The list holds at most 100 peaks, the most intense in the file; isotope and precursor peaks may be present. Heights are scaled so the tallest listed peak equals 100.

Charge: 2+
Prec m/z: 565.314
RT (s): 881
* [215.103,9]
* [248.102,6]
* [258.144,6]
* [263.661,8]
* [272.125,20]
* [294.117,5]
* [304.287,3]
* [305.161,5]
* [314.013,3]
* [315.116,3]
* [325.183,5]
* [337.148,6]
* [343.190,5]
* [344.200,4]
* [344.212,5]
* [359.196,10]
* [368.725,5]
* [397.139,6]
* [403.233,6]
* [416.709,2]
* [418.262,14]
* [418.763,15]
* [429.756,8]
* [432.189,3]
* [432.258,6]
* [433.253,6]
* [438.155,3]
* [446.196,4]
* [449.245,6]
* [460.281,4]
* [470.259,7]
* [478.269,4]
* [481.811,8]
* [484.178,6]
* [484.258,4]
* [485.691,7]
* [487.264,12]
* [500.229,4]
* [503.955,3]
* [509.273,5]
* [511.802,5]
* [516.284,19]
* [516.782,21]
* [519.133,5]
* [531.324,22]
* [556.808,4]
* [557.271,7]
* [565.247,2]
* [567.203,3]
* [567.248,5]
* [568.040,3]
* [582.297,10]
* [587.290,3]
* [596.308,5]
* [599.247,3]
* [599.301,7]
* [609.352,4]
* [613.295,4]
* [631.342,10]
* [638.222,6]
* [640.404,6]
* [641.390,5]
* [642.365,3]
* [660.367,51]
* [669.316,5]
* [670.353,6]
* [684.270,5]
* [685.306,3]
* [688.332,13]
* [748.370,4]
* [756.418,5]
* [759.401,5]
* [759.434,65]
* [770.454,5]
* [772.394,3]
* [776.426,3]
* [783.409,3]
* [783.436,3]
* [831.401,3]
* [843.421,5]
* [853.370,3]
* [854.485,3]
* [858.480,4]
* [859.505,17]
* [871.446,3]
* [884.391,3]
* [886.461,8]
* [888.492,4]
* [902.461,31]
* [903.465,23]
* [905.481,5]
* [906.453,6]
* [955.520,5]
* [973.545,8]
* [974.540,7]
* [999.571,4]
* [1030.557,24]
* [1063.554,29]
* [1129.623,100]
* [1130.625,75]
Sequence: VGDVVEVREK
Match confidence: 0.99
Alternative assignments: none close
Modifications: none
Molecular formula: C48H84N14O17
Theoretical neutral mass: 1128.6139 Da
Intensity explained: 45%
Backbone bonds with an ion: 8 of 9
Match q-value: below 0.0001
Protein match: Small ribosomal subunit protein uS4 (rpsD, Q57DS5)
Species: Brucella abortus
Stretches of unproven order: E9-K10
Peaks accounted for:
- 258.14: y2-H2O
- 272.13: b3
- 429.76: y7(2+)
- 432.26: y3
- 470.26: b5
- 478.27: y8-H2O(2+)
- 487.26: y8(2+)
- 531.32: y4
- 556.81: precursor-NH3(2+)
- 599.30: b6
- 642.37: y5-H2O
- 660.37: y5
- 759.43: y6
- 854.49: b8
- 955.52: y8-H2O
- 973.55: y8
- 974.54: y8 13C
- 1030.56: y9
- 1129.62: precursor
- 1130.63: precursor 13C

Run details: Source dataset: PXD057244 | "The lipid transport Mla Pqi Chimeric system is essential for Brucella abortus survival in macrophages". Sample organism: Brucella abortus. Conditions of this sample: material: cell lysate; extract: Strep-tag affinity pull-down of MpcA (MagStrep XT beads). Proteins were subjected to digestion with trypsin. The mass spectrometer was timsTOF Pro.